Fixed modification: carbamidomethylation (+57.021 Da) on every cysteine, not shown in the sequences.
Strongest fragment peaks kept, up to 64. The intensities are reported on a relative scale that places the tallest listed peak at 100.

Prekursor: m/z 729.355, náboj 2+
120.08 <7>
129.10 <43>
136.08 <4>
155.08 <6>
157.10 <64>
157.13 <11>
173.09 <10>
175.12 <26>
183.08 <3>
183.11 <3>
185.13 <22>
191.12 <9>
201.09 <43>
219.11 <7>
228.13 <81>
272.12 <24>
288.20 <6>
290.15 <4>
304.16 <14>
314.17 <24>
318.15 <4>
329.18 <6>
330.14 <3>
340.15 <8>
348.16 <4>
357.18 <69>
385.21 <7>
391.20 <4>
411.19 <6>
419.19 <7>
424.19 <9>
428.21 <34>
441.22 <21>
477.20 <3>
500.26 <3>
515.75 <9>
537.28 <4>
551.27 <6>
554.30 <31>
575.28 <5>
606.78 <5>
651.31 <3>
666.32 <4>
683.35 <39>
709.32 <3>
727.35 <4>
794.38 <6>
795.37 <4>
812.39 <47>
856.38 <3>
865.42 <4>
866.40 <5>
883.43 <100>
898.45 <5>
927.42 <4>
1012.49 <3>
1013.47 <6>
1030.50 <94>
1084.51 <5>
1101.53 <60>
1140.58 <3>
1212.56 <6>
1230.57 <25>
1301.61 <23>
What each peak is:
y1	175.12
y2	304.16
y3	441.22
y4	554.30
y5	683.35
y6	812.39
y7	883.43
y8	1030.50
y8++	515.75
y9	1101.53
y9++	551.27
y10	1230.57
y11	1301.61
y11++	651.31
b1	157.10
b2	228.13
b3	357.18
b4	428.21
b5	575.28
y3-NH3	424.19
y4-NH3	537.28
y5-NH3	666.32
y6-H2O	794.38
y7-H2O	865.42
y7-NH3	866.40
y8-H2O	1012.49
y8-NH3	1013.47
y9-NH3	1084.51
y10-H2O	1212.56
y10-H2O++	606.78
a1	129.10
a3	329.18
internal-AE-CO	173.09
internal-AE-H2O	183.08
internal-AF-CO	191.12
internal-AE	201.09
internal-AF	219.11
internal-AEA	272.12
internal-AFA	290.15
internal-EAF-H2O	330.14
internal-EAF	348.16
internal-AEAF	419.19
internal-FAEE	477.20
imm. F	120.08
Assignment: [Carbamyl]-LAEAFAEELHER (confidence 0.99)
Modifications: carbamylation on the N-terminus | Molecular formula: C63H96N18O22 | Calculated monoisotopic mass: 1456.6947 Da | Bonds covered: 11 of 11 | Protein's organism: Homo sapiens

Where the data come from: Taxonomy: Homo sapiens. The peptides come from proteins digested with trypsin. Dissociation method: HCD.